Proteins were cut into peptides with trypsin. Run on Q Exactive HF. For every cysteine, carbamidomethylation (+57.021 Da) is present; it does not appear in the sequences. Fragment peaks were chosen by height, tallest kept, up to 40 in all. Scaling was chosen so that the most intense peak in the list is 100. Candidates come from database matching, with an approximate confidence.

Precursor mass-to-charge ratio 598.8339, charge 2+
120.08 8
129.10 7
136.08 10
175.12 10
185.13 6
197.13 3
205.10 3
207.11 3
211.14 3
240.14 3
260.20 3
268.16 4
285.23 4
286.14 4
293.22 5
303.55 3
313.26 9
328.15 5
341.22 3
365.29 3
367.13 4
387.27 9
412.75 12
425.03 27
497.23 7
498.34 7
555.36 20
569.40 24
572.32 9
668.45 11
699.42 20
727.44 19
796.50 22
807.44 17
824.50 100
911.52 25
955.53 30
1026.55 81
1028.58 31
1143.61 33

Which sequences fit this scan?
- VADDQLGPLLR [99%]

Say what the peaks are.
175.12  y1
268.16  int LGP
286.14  b3
498.34  y4
555.36  y5
668.45  y6
796.50  y7
911.52  y8
1026.55  y9

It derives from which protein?
Uncharacterized protein (CHLRE_06g310350v5, A8IM97), residues 134 to 144.